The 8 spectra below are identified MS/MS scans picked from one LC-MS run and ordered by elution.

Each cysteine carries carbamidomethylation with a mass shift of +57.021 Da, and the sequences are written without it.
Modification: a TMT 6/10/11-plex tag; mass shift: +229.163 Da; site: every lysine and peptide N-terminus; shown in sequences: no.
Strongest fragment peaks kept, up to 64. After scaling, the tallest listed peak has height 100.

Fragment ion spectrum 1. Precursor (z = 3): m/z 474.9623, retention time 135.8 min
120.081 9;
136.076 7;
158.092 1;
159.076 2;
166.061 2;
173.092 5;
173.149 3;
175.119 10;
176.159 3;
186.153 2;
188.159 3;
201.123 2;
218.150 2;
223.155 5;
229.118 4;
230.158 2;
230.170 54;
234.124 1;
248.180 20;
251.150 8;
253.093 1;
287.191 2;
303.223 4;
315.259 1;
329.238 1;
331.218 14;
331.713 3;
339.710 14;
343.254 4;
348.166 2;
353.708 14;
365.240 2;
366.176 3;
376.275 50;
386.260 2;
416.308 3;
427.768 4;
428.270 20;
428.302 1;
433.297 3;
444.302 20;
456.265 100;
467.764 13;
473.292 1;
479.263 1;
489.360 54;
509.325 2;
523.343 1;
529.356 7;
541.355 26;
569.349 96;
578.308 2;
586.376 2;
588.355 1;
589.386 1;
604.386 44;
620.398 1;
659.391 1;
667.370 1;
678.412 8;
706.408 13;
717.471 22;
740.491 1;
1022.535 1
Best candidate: PELHLDIK, very strong
Modified residues: only the fixed ones; Bonds covered: 6 of 7; Order taken from the database: P1-E2
Fragment matches:
internal LD-CO	201.123
internal LH-CO	223.155
internal LD	229.118
cleaved tag	230.170
internal LH	251.150
b4^2+	353.708
internal HLD	366.176
y1	376.275
y5^2+	427.768
a2	428.270
b2	456.265
b6^2+	467.764
internal LHLD	479.263
y2	489.360
a3	541.355
b3	569.349
y3-H2O	586.376
y3	604.386
a4	678.412
b4	706.408
y4	717.471

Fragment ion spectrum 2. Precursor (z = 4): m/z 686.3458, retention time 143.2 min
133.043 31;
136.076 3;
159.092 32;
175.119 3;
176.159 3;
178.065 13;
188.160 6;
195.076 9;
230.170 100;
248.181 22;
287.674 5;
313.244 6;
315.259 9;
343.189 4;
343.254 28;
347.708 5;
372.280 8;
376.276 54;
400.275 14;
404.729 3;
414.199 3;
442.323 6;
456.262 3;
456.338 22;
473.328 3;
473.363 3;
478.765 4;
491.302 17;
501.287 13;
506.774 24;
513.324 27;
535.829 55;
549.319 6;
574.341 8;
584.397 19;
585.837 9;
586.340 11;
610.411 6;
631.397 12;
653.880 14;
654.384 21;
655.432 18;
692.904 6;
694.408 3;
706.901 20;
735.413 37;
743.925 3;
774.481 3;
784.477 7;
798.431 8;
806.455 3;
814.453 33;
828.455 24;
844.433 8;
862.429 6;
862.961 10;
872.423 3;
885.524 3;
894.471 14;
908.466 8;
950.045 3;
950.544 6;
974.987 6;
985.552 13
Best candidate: LLQAETERLEGWCCQM[Oxidation]DK with an M+1 precursor, very strong
Modified residues: oxidation on M16; Bonds covered: 13 of 17; Order taken from the database: E7-R8, L9-E10, C14-M16
Fragment matches:
imm. C(cam)	133.043
imm. W	159.092
cleaved tag	230.170
a1	315.259
b1	343.254
y1	376.276
b2	456.338
y2	491.302
y3-CH4SO	574.341
b3	584.397
b8^2+	585.837
b8^2+ M+1	586.340
b4	655.432
b10^2+	706.901
b11^2+	735.413
b5	784.477
b12^2+	828.455
y5-CH4SO	862.429
b6	885.524
b13^2+	908.466

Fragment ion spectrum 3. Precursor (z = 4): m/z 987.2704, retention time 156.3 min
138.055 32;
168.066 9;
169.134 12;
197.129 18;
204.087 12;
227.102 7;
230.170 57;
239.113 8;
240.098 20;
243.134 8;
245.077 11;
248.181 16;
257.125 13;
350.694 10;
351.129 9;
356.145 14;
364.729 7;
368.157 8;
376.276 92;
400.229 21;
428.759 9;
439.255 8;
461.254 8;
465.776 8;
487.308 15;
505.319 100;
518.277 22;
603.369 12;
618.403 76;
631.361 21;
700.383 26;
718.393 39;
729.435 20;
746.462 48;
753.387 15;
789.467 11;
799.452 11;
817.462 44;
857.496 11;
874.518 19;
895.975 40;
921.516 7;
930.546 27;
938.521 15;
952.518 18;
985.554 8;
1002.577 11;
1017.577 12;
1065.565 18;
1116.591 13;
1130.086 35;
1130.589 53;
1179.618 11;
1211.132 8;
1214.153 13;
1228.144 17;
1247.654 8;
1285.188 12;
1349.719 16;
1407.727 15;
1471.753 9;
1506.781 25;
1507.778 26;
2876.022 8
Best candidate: SGSGISVISSTSVDQRLPEEPVLEDEQQQLEK with an M+3 precursor, very strong
Modified residues: only the fixed ones; Bonds covered: 19 of 31; Order taken from the database: S1-S3, S10-D14, Q15-R16, P18-E19, P21-V22, L23-E26
Fragment matches:
internal PV-CO	169.134
internal PV	197.129
internal PE	227.102
cleaved tag	230.170
internal LE	243.134
internal ED	245.077
internal QQ	257.125
internal PEE	356.145
y4-H2O^2+	364.729
y1	376.276
y5-H2O^2+	428.759
internal EPVL	439.255
b3	461.254
y2-H2O	487.308
y2	505.319
b4	518.277
a5	603.369
y3	618.403
b5	631.361
b6-H2O	700.383
b6	718.393
y4-NH3	729.435
y4	746.462
a7	789.467
b7-H2O	799.452
b7	817.462
y5-NH3	857.496
y5	874.518
b16^2+	895.975
b8	930.546
b17^2+	952.518
y6-NH3	985.554
y6	1002.577
b9	1017.577
b19^2+	1065.565
b20^2+	1130.086
b20^2+ M+1	1130.589
b22^2+	1228.144
y10-NH3	1471.753
b14	1506.781
b14 M+1	1507.778

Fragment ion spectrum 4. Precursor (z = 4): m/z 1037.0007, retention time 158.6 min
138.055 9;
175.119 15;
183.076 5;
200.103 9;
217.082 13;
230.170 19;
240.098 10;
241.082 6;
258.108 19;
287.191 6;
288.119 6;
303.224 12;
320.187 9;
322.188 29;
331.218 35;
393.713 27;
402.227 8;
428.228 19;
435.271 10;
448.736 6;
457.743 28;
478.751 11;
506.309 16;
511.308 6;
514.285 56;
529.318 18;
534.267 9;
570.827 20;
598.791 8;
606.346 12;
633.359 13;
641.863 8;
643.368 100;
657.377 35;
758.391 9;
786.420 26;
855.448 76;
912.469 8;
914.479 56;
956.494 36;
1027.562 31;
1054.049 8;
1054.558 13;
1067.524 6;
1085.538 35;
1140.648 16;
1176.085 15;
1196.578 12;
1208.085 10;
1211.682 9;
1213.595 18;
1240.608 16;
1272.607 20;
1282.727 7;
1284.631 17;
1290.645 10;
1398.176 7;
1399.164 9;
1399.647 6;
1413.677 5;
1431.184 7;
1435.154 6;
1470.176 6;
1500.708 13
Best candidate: TPTQEQLLAAAM[Oxidation]AAARGEDEDEVSEAQETPDHAIFR with an M+2 precursor, very strong
Modified residues: oxidation on M12; Bonds covered: 24 of 35; Order taken from the database: P2-T3, A11-D21
Fragment matches:
y1	175.119
internal AQ	200.103
internal SE	217.082
cleaved tag	230.170
internal QE-H2O	240.098
internal QE	258.108
internal SEA	288.119
a1	303.224
y2	322.188
b1	331.218
y7^2+	428.228
y3	435.271
y8^2+	478.751
y4	506.309
b3-H2O	511.308
b3	529.318
y9-H2O^2+	534.267
y10-NH3^2+	598.791
y5	643.368
b4	657.377
y6	758.391
b5	786.420
y7	855.448
b6	914.479
y8	956.494
b7	1027.562
y9-H2O	1067.524
y9	1085.538
b8	1140.648
y10-NH3	1196.578
b21^2+	1208.085
b9	1211.682
y10	1213.595
b22^2+	1272.607
b10	1282.727
y11	1284.631
y12	1413.677
y13	1500.708

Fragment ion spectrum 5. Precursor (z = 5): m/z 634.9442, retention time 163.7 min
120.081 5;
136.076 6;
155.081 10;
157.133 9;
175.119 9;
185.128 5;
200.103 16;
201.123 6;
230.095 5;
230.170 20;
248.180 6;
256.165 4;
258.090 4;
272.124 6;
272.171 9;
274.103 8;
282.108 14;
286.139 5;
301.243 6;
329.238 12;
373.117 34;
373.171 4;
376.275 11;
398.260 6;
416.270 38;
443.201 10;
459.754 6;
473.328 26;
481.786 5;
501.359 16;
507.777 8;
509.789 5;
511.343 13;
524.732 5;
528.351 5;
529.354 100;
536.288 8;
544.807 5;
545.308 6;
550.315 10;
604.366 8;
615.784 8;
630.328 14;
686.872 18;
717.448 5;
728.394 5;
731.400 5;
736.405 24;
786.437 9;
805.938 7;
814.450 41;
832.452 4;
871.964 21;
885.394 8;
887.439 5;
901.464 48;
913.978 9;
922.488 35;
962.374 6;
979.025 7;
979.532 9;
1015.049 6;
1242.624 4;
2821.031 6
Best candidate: VSLPCDLGAALTDGVVLCHLANHVRPR with an M+1 precursor, very strong
Modified residues: only the fixed ones; Bonds covered: 16 of 26; Order taken from the database: P4-C5, L7-A10, G14-V15, L20-R25
Fragment matches:
internal AL-CO	157.133
y1	175.119
internal AL	185.128
internal GAA	200.103
internal SL	201.123
internal PC-CO	230.095
cleaved tag	230.170
internal AAL	256.165
internal PC	258.090
internal DGV	272.124
y2	272.171
internal TDG	274.103
internal DLG	286.139
a1	301.243
b1	329.238
internal PCD	373.117
internal TDGV	373.171
b2-H2O	398.260
b2	416.270
y8^2+	481.786
a3	501.359
b3-H2O	511.343
b3	529.354
y9^2+	550.315
y10^2+	630.328
y11^2+	686.872
y12^2+	736.405
b5	786.437
y14-NH3^2+	805.938
y14^2+	814.450
y7-NH3	832.452
y15^2+	871.964
b6	901.464
y16-NH3^2+	913.978
y16^2+	922.488
y17^2+	979.025
y17^2+ M+1	979.532
y10-NH3	1242.624

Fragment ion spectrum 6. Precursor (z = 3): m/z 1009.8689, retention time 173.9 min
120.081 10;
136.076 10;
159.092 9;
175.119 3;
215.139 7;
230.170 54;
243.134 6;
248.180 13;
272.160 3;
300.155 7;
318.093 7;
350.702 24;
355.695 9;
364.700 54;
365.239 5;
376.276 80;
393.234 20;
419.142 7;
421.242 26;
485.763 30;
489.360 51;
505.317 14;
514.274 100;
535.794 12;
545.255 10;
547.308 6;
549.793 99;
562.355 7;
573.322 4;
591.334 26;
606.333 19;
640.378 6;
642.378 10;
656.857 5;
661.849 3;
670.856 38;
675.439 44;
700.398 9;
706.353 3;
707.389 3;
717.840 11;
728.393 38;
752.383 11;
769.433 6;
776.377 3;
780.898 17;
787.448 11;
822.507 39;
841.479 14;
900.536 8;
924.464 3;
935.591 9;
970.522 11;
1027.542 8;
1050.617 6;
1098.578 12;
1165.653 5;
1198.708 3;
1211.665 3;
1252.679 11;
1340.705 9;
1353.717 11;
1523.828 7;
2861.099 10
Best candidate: YPTHIEGALEYGITSDDIFWLK with an M+1 precursor, very strong
Modified residues: only the fixed ones; Bonds covered: 20 of 21; Order taken from the database: P2-T3
Fragment matches:
imm. F	120.081
imm. Y	136.076
imm. W	159.092
internal IT	215.139
cleaved tag	230.170
internal IE	243.134
internal GIT	272.160
internal IEG	300.155
internal SDD	318.093
b4-H2O^2+	355.695
b4^2+	364.700
a1	365.239
y1	376.276
b1	393.234
internal TSDD	419.142
b5^2+	421.242
b6^2+	485.763
y2	489.360
b7^2+	514.274
b8^2+	549.793
b3-H2O	573.322
b3	591.334
b9^2+	606.333
b10-H2O^2+	661.849
b10^2+	670.856
y3	675.439
a4	700.398
b4	728.393
b11^2+	752.383
b12^2+	780.898
y4	822.507
b5	841.479
y5	935.591
b6	970.522
b7	1027.542
y6	1050.617
b8	1098.578
y7	1165.653
b9	1211.665
y8	1252.679
b10	1340.705
y9	1353.717
y11	1523.828

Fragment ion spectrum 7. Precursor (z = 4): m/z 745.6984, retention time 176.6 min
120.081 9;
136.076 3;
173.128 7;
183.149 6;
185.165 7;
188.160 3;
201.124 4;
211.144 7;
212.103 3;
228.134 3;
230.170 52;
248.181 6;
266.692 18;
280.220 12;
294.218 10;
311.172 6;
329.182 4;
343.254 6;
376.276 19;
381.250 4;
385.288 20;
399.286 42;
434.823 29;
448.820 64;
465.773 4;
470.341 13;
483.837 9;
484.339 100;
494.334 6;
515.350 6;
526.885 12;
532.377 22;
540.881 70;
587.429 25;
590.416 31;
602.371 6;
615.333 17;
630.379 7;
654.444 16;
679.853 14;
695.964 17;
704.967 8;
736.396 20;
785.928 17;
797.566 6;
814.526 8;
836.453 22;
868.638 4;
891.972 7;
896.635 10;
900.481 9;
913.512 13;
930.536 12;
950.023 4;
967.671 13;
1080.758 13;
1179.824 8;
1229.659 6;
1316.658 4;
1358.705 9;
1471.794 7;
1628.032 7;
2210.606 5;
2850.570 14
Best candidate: KPLVALVQTVIENANPWDRK with an M+1 precursor, very strong
Modified residues: only the fixed ones; Bonds covered: 14 of 19; Order taken from the database: P2-L3, N13-N15, P16-D18
Fragment matches:
internal TV-CO	173.128
internal PL-CO	183.149
internal TV	201.124
internal PL	211.144
internal NP	212.103
internal VQ	228.134
cleaved tag	230.170
y2^2+	266.692
b1^2+	294.218
internal VQT-H2O	311.172
internal VQT	329.182
y1	376.276
internal PLVA	381.250
b3^2+	399.286
b4^2+	448.820
y5^2+	465.773
b5^2+	484.339
internal PLVAL	494.334
y2-NH3	515.350
y2	532.377
b6^2+	540.881
b1	587.429
b7^2+	590.416
y8^2+	615.333
y3-NH3	630.379
b8^2+	654.444
y9^2+	679.853
b9-H2O^2+	695.964
b9^2+	704.967
y10^2+	736.396
y11^2+	785.928
b3	797.566
y12^2+	836.453
a4	868.638
y13-NH3^2+	891.972
b4	896.635
y13^2+	900.481
y5-NH3	913.512
y5	930.536
y14^2+	950.023
b5	967.671
b6	1080.758
b7	1179.824
y8	1229.659
y9	1358.705
y10	1471.794

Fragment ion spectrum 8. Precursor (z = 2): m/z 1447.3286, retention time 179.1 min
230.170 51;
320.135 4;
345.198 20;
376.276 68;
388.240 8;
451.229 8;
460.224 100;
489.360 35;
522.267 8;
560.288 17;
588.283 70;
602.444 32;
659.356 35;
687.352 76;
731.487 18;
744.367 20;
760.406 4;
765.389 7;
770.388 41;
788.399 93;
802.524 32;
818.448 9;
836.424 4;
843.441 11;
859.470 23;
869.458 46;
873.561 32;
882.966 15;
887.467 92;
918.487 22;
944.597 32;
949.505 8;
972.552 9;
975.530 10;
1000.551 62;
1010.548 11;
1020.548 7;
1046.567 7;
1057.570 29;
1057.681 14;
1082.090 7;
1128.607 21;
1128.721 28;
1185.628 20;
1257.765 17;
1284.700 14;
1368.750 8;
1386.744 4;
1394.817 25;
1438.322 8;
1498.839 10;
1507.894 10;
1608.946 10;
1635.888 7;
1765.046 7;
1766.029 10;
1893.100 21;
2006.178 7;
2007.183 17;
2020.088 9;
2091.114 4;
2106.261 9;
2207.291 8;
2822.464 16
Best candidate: DDQVTVIGAGVTLHEALAAAELLK with an M+1 precursor, very strong
Modified residues: only the fixed ones; Bonds covered: 23 of 23; Order taken from the database: none
Fragment matches:
cleaved tag	230.170
b1	345.198
y1	376.276
internal LHEA	451.229
b2	460.224
y2	489.360
a3	560.288
b3	588.283
y3	602.444
a4	659.356
b4	687.352
y4	731.487
a5	760.406
b5-H2O	770.388
b5	788.399
y5	802.524
b14^2+	818.448
a6	859.470
b6-H2O	869.458
y6	873.561
b15^2+	882.966
b6	887.467
b16^2+	918.487
y7	944.597
a7	972.552
b7	1000.551
b18^2+	1010.548
b8	1057.570
y8	1057.681
b9	1128.607
y9	1128.721
b10	1185.628
y10	1257.765
b11	1284.700
y11	1394.817
p-NH3^2+	1438.322
b13	1498.839
y12	1507.894
y13	1608.946
b14	1635.888
y15	1765.046
y17	1893.100
y18	2006.178
y18 M+1	2007.183
b18	2020.088
b19	2091.114

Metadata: The sample was prepared from Homo sapiens. Digestion of the proteins employed trypsin. Which instrument and fragmentation? Q Exactive and HCD.